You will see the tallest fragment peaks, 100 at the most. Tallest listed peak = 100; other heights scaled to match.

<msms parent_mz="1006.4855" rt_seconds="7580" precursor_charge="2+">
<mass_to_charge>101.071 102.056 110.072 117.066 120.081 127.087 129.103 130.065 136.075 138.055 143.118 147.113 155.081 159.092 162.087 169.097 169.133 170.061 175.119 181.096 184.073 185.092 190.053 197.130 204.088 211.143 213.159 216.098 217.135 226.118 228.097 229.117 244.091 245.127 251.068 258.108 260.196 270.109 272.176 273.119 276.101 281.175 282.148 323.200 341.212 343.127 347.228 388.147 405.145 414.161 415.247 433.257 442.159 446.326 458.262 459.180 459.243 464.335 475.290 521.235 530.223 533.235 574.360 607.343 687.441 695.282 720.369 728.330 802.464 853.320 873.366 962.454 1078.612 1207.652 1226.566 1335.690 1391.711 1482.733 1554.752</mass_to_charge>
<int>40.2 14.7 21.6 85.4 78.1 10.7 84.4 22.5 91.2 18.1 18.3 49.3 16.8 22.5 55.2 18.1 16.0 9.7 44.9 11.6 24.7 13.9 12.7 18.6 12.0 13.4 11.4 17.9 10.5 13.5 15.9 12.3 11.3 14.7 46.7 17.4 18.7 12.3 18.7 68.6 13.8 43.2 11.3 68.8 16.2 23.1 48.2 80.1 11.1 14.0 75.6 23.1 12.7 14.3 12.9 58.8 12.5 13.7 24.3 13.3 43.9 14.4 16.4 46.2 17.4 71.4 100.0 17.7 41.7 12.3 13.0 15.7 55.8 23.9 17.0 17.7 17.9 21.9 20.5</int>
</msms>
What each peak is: 101.071: immonium Q, 102.056: immonium E, 117.066: a1, 129.103: y1-H2O, 136.075: immonium Y, 147.113: y1, 245.127: a2, 258.108: int. DAA, 260.196: y2, 273.119: b2, 347.228: y3, 388.147: b3, 405.145: int. M[Oxidation]QE, 442.159: b4-NH3, 458.262: y4-NH3, 459.180: b4, 475.290: y4, 530.223: b5, 574.360: y5, 687.441: y6, 802.464: y7, 1078.612: y9, 1207.652: y10, 1335.690: y11, 1482.733: y12
Candidate: [Carbamidomethyl]-SQDAAM[Oxidation]QEYIDLVQSLK, 75%
Precursor neutral mass: 2010.956 Da

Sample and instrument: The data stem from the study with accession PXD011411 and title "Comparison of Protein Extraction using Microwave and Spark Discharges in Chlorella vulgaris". The sample was sourced from Chlorella vulgaris. The sample: material: whole cells; treatment: spark discharge; extract: pellet; time: directly processed. Digestion enzyme: trypsin. Fragmentation was carried out by HCD, with Q Exactive as the instrument.